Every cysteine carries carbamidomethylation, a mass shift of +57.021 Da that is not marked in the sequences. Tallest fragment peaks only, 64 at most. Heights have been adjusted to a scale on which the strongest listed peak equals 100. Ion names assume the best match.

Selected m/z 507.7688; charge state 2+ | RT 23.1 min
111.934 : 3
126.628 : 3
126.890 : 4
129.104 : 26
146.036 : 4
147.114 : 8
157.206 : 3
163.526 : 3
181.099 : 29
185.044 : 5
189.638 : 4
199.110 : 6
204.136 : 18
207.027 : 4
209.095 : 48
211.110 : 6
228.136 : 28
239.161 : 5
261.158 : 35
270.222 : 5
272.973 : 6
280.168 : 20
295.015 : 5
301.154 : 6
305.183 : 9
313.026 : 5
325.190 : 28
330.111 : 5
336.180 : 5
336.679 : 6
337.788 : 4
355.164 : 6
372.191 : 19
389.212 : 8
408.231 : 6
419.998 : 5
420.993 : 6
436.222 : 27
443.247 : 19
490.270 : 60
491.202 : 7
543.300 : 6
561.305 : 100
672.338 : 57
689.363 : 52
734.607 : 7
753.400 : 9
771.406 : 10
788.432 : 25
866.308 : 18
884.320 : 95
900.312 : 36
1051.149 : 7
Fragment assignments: 147.114 = y1; 261.158 = y2; 490.270 = y4; 561.305 = y5; 689.363 = y6; 788.432 = y7; 443.247 = y8^2; 129.104 = y1-H2O; 372.191 = y3-NH3; 672.338 = y6-NH3; 336.180 = y6-H2O^2; 771.406 = y7-NH3; 209.095 = b2-H2O; 436.222 = b4-H2O; 199.110 = a2; 228.136 = int(VQ); 301.154 = int(QAT); 325.190 = int(PVQ)
First choice: EPVQATQNK (confidence 0.99)
Mods: none
Molecular formula: C42H71N13O16
Calculated mass: 1013.5142 Da
Precursor mass error: +8.7 ppm
Matched intensity: 60%
Organism: Homo sapiens

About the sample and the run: Source species: Homo sapiens. Fragmented by HCD.